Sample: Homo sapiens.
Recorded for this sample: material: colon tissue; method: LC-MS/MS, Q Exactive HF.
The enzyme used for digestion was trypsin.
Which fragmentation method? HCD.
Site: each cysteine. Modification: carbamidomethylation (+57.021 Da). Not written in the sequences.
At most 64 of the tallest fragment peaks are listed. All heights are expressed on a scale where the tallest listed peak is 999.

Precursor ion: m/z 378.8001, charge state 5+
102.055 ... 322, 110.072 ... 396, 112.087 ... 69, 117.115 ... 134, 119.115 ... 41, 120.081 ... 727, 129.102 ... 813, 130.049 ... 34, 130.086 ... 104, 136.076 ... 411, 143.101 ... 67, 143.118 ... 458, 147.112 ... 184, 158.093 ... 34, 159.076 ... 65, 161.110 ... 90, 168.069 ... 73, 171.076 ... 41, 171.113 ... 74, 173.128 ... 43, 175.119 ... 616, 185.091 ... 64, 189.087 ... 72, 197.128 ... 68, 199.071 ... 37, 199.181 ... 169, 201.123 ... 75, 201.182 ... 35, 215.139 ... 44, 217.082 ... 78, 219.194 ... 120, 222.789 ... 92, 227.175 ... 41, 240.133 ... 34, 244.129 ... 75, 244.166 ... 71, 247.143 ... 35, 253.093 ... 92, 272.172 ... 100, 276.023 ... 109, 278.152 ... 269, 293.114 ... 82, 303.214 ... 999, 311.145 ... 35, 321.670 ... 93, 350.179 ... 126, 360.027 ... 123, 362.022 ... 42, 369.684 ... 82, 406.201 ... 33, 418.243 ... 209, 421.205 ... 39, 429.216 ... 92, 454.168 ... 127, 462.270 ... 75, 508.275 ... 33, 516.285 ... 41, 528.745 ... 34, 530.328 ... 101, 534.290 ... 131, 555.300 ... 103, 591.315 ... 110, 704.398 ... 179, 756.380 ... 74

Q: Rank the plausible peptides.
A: GLKYELISETGGSHDKR [firm, 99%]

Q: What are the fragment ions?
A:
- 303.21: y2
- 175.12: y1
- 143.12: a2
- 136.08: Y immonium
- 110.07: H immonium
- 102.06: E immonium
- 278.15: y4++
- 418.24: y3
- 704.40: b6
- 199.18: internal LI-CO
- 534.29: internal LKYE
- 350.18: y6++
- 591.32: b5
- 555.30: y4
- 321.67: y5++
- 253.09: internal HD
- 429.22: y8++
- 369.68: y7-H2O++
- 293.11: internal YE
- 217.08: internal SE
- 201.12: internal IS
- 462.27: b4
- 244.13: internal DK
- 171.11: b2
- 756.38: y7
- 189.09: internal SE-CO
- 112.09: R-NH3 immonium
- 159.08: internal TG
- 173.13: internal IS-CO
- 227.18: internal LI
- 199.07: internal SE-H2O
- 528.75: y10-NH3++
- 158.09: y1-NH3
- 406.20: internal YEL
- 508.28: b9-H2O++